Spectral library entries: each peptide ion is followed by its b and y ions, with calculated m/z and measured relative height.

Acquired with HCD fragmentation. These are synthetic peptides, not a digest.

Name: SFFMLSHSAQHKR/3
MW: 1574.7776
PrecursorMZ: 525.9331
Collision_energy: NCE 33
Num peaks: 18
175.12 13 y(1)
235.11 31 b(2)
303.21 4 y(2)
363.70 2 y(6)^2
382.18 9 b(3)
432.23 22 y(7)^2
440.27 6 y(3)
475.75 32 y(8)^2
532.29 43 y(9)^2
568.33 5 y(4)
597.81 54 y(10)^2
639.37 11 y(5)
671.35 100 y(11)^2
726.40 28 y(6)
744.88 4 y(12)^2
863.46 11 y(7)
950.49 15 y(8)
1063.58 7 y(9)

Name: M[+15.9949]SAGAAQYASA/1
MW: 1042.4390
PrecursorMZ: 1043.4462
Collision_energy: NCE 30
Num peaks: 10
177.09 18 y(2)
235.07 57 b(2)
306.11 40 b(3)
411.19 20 y(4)
434.17 81 b(5)
505.21 100 b(6)
539.25 28 y(5)
633.27 93 b(7)
796.33 79 b(8)
867.37 45 b(9)

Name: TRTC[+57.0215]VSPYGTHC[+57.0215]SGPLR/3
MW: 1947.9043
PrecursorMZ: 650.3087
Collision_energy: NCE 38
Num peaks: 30
175.12 35 y(1)
258.16 2 b(2)
309.66 2 b(5)^2
353.17 14 b(6)^2
359.20 2 b(3)
385.26 5 y(3)
401.70 7 b(7)^2
413.70 27 y(7)^2
442.28 17 y(4)
464.23 5 y(8)^2
492.74 5 y(9)^2
519.23 22 b(4)
529.31 48 y(5)
574.27 2 y(10)^2
618.30 18 b(5)
622.80 7 y(11)^2
630.79 2 b(11)^2
666.31 2 y(12)^2
689.34 100 y(6)
705.33 51 b(6)
782.84 5 b(14)^2
826.40 35 y(7)
927.45 12 y(8)
965.45 11 b(8)
984.47 35 y(9)
1022.47 18 b(9)
1123.52 18 b(10)
1147.53 11 y(10)
1244.58 9 y(11)
1331.62 2 y(12)

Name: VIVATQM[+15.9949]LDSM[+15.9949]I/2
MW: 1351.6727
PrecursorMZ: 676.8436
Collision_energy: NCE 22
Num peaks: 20
132.10 19 y(1)
213.16 100 b(2)
279.14 44 y(2)
312.23 65 b(3)
366.17 44 y(3)
383.27 30 b(4)
481.20 17 y(4)
484.31 14 b(5)
594.28 7 y(5)
612.37 12 b(6)
741.32 21 y(6)
759.41 21 b(7)
869.37 20 y(7)
872.49 22 b(8)
970.42 28 y(8)
987.52 48 b(9)
1041.46 37 y(9)
1074.55 22 b(10)
1140.53 24 y(10)
1221.59 15 b(11)

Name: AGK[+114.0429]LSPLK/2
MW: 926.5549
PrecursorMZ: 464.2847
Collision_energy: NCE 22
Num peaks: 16
129.07 7 b(2)
147.11 39 y(1)
260.20 8 y(2)
334.69 2 b(6)^2
357.25 72 y(3)
371.20 78 b(3)
400.26 87 y(6)^2
428.77 74 y(7)^2
444.28 89 y(4)
484.29 59 b(4)
557.37 100 y(5)
571.32 51 b(5)
668.37 6 b(6)
781.46 53 b(7)
799.50 16 y(6)
856.53 10 y(7)

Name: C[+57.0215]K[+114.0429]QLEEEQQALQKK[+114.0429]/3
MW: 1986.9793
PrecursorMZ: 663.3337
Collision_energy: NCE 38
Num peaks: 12
261.16 51 y(1)
389.25 100 y(2)
403.18 24 b(2)
451.71 11 b(6)^2
517.31 24 y(3)
531.23 38 b(3)
630.39 36 y(4)
644.32 27 b(4)
701.43 38 y(5)
773.36 29 b(5)
902.40 18 b(6)
1031.45 14 b(7)

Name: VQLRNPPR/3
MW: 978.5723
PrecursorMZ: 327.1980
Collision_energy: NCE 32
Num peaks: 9
175.12 100 y(1)
228.13 5 b(2)
272.17 25 y(2)
320.19 10 y(5)^2
369.22 69 y(3)
376.73 60 y(6)^2
440.76 87 y(7)^2
483.27 40 y(4)
611.36 4 b(5)

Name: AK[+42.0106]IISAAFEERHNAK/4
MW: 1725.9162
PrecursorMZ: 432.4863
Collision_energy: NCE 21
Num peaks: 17
147.11 3 y(1)
242.15 18 b(2)
313.18 2 y(5)^2
344.17 9 y(8)^3
355.23 24 b(3)
367.85 25 y(9)^3
377.70 2 y(6)^2
391.53 12 y(10)^3
420.54 5 y(11)^3
442.22 20 y(7)^2
468.32 15 b(4)
515.76 78 y(8)^2
551.28 100 y(9)^2
555.35 8 b(5)
586.79 51 y(10)^2
626.39 8 b(6)
630.31 40 y(11)^2

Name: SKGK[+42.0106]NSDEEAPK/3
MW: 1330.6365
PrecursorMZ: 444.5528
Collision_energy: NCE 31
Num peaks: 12
147.11 28 y(1)
216.13 18 b(2)
244.17 100 y(2)
315.20 31 y(3)
443.26 24 b(4)
444.25 42 y(4)
557.30 18 b(5)
573.29 35 y(5)
622.81 4 y(11)^2
688.31 24 y(6)
759.36 5 b(7)
775.35 12 y(7)